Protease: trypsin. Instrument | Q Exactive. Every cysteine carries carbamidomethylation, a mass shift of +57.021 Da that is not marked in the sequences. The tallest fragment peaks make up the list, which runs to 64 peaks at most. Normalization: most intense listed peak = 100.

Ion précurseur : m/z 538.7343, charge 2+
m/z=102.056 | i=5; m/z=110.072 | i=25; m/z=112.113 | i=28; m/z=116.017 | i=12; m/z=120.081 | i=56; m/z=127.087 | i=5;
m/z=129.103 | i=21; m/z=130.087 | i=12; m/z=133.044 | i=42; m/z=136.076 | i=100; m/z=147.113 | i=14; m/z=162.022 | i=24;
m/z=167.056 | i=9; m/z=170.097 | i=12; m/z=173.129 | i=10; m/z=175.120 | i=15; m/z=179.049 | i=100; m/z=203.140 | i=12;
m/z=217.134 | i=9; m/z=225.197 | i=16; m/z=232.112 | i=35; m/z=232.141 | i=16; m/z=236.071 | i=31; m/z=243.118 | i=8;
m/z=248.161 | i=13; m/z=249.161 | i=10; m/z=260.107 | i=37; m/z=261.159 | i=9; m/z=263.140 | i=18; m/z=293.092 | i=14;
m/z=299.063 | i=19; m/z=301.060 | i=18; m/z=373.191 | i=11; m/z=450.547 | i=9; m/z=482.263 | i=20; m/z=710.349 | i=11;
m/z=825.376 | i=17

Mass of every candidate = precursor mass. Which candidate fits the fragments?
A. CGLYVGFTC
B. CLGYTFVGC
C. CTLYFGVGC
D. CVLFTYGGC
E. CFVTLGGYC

Best fit: D
The b and y ion matches total 1 for A, 2 for B, 2 for C, 5 for D and 1 for E.

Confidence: 0.98
Fragment matches: immonium F 120.081 | a1 133.044 | immonium Y 136.076 | y1 179.049 | a2 232.112 | y2 236.071 | b2 260.107 | int. LF 261.159 | y3 293.092 | b3 373.191